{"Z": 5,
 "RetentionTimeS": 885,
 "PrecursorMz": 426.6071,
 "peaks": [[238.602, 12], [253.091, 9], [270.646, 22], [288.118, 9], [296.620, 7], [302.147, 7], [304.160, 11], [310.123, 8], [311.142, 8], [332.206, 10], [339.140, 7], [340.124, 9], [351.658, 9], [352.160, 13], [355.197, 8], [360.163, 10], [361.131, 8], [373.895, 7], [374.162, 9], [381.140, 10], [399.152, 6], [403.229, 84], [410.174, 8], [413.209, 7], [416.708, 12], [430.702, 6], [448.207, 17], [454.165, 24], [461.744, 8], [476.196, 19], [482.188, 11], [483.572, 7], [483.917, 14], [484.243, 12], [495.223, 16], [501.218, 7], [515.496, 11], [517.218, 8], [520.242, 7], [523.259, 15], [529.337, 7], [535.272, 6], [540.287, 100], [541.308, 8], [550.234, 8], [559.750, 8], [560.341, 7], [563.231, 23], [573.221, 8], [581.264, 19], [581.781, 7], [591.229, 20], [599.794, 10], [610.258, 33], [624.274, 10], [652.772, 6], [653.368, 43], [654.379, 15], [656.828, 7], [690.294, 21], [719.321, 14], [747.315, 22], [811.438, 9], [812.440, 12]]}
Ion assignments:
y(4)+ 540.29
y(3)+ 403.23
y(5)+ 653.37
y(4)++ 270.65
y(4)-NH3+ 523.26
int(VDH) 352.16
y(2)+ 304.16
y(10)++ 599.79
b(7)+ 624.27
y(7)+ 811.44
int(DHS) 340.12
int(EGT) 288.12
y(8)-H2O++ 461.74
int(LEEE) 501.22
int(HSGG) 339.14
y(12)+++ 483.57
y(9)++ 535.27
First choice: AGVDHSGGHLEEEGTIHVER
Estimated confidence: 0.90
Modifications: none
Theoretical neutral mass: 2127.9934 Da
Mass error: +2.7 ppm
Matched intensity: 40%
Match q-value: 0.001

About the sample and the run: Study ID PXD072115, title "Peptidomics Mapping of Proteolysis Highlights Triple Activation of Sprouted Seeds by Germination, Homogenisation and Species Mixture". Acquisition was done on timsTOF Pro.